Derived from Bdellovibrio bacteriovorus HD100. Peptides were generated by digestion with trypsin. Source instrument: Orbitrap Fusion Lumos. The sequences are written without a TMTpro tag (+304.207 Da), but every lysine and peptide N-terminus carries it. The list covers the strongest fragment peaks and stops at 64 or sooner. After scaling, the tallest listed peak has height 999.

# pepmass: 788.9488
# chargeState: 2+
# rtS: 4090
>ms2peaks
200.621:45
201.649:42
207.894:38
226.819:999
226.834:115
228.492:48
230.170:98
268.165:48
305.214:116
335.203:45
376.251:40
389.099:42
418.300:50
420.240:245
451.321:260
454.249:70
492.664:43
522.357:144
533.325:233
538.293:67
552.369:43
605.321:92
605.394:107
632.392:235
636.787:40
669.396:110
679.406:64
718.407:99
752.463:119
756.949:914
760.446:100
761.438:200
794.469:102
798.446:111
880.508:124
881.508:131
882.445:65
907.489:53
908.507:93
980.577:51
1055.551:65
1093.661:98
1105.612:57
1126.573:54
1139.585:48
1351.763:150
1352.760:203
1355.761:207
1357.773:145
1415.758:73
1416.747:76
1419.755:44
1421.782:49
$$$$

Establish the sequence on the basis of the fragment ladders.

The precursor at m/z 788.9488, charge 2+, has a neutral mass of 1575.883 Da.

Series: y; read from: C-terminus; start: water plus a proton (19.018):
y1 451.321: +432.303 = K(+304.21)
y2 522.357: +71.036 = A
y3 669.396: +147.039 = M(+15.99)
Last y ion to MH+: 907.49 = unidentified residues

b series, N-terminal end first, starting from the mass of a proton (1.007):
b1 420.240: +419.233 = D with the terminal +304.21
b2 533.325: +113.085 = L/I
b3 632.392: +99.067 = V
b4 761.438: +129.046 = E
b5 908.507: +147.069 = F
b6 1055.551: +147.044 = M(+15.99)
b7 1126.573: +71.022 = A
End of the b ladder to MH+ - H2O: 432.31 = K(+304.21)

Answer: the peptide is DLVEFM[Oxidation]AK, with calculated mass 1575.883 Da. The masses do not tell L from I, so that choice is not read from the ladders.

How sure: 99%
Fragment assignments:
756.949  precursor-CH4SO++
451.321  y1
420.240  b1
632.392  b3
533.325  b2
761.438  b4
522.357  y2
881.508  y5-CH4SO
880.508  a5
752.463  y4-CH4SO
305.214  intact tag
798.446  y4-H2O
669.396  y3
605.394  y3-CH4SO
1093.661  y7-CH4SO
908.507  b5
1055.551  b6
1126.573  b7
980.577  y6-CH4SO